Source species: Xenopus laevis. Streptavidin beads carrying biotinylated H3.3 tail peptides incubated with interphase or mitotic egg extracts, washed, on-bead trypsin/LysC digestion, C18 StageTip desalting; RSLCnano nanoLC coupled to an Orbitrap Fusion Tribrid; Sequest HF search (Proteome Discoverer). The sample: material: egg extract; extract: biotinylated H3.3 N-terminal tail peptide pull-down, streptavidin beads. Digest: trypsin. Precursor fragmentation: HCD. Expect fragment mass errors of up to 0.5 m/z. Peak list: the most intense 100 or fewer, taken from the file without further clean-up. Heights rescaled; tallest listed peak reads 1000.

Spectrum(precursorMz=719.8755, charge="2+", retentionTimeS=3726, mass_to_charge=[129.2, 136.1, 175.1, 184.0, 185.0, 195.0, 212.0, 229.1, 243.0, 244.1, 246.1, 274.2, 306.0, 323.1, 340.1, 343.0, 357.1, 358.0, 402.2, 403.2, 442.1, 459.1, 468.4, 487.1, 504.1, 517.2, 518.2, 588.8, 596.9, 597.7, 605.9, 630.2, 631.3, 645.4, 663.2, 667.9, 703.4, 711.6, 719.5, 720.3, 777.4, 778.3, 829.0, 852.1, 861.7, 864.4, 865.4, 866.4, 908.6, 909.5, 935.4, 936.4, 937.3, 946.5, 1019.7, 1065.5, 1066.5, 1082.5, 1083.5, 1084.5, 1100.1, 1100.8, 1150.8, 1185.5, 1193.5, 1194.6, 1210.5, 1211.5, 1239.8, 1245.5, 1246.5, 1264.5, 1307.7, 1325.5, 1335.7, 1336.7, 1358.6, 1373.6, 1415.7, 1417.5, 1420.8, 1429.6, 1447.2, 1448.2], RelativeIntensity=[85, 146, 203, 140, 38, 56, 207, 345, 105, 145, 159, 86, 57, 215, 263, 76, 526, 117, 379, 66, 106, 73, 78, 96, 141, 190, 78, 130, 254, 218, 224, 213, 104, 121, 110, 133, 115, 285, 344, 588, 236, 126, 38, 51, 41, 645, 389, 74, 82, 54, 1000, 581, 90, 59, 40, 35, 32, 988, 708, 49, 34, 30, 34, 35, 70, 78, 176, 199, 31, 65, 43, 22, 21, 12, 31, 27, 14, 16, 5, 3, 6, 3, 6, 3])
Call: VEQHVSNAASLGAR
Match confidence: likely
Other contenders: none
Fragment ions: 175.1 (y1); 212.0 (b2-NH3); 229.1 (b2); 246.1 (y2); 323.1 (y7++); 340.1 (b3-NH3); 357.1 (b3); 358.0 (b3 iso1); 596.9 (y12-H2O++); 605.9 (y12++); 645.4 (y7); 663.2 (b6-NH3); 777.4 (b7-NH3); 778.3 (b7-NH3 iso1); 1065.5 (y11-NH3); 1082.5 (y11); 1083.5 (y11 iso1); 1210.5 (y12); 1264.5 (b13)